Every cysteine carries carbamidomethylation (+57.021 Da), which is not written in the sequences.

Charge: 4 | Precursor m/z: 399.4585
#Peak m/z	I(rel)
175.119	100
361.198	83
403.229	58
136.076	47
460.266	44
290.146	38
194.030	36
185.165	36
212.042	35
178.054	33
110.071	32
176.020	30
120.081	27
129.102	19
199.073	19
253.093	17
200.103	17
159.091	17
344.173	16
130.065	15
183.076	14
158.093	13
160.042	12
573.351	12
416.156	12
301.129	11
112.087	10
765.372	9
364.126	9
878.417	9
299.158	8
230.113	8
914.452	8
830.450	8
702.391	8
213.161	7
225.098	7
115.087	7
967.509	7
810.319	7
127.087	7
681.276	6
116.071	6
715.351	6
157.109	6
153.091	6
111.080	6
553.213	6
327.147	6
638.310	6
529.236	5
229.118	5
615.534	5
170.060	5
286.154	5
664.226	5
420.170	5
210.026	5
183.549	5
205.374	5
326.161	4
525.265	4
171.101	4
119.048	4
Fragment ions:
ion	m/z
y1	175.119
y2	361.198
y3	460.266
y4	573.351
y5	702.391
y6	830.450
y7	967.509
b2	213.161
b6	765.372
y1-H2O	157.109
y1-NH3	158.093
y2-NH3	344.173
a2	185.165
int(DH-CO)	225.098
int(ID)	229.118
int(DH)	253.093
int(VW)	286.154
int(HY)	301.129
int(DHY)	416.156
int(IDHY)	529.236
int(DHYH)	553.213
immonium H	110.071
immonium R-NH3	112.087
immonium Y	136.076
immonium W	159.091
Candidates, best first:
- VIDHYHQELVWR (high)
Elemental formula: C74H107N21O19
Matched intensity: 51%
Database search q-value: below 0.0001
Neutral mass: 1593.805 Da
Residues the ladder does not order: V1-I2, D3-Y5

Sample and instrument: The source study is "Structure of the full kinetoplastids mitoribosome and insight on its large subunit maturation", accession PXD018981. The study's record names Leishmania tarentolae and Trypanosoma cruzi cruzi. Peptides were produced with trypsin as the protease. Measurements were performed with Q Exactive as the instrument.